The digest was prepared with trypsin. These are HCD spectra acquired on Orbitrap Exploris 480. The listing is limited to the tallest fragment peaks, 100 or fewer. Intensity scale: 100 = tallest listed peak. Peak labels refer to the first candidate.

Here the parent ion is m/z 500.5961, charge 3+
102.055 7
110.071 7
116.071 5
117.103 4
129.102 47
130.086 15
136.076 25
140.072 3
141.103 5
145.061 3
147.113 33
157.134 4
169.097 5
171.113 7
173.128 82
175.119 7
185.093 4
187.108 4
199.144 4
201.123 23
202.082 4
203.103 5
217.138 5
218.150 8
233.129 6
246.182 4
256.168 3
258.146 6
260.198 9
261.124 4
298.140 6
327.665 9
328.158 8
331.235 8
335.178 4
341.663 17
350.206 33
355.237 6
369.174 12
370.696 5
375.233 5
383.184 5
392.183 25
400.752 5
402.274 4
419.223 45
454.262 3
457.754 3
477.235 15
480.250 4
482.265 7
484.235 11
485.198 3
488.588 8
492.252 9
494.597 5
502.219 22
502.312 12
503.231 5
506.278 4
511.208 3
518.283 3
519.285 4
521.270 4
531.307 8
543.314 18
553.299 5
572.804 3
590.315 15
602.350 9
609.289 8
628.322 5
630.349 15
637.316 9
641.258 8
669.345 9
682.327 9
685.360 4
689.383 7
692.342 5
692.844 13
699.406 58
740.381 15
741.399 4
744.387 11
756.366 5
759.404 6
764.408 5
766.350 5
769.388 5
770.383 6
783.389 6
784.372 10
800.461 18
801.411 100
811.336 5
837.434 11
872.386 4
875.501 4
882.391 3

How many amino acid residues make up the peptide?
Residues: 15.

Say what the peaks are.
102.055,immonium E
129.102,y1-H2O
130.086,y1-NH3
145.061,b2
147.113,y1
201.123,y2-NH3
218.150,y2
256.168,int(ALA)
298.140,int(PAE)
331.235,y3
341.663,b7-H2O^2
350.206,y7^2
392.183,b8-H2O^2
402.274,y4
482.265,int(PAEAL)
485.198,b5-NH3
494.597,parent-H2O^3
502.219,b5
531.307,y5
553.299,int(PAEALA)
602.350,y6
682.327,b7-H2O
699.406,y7
800.461,y8

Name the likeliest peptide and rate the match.
GSKDNPTTPAEALAK
Match probability: 0.99
Likely co-fragmented peptide: SLGNSPDALK (2+, m/z 501.27): b3 258.146, y2 260.198, y5 543.314, y6 630.349, y7 744.387, y8 801.411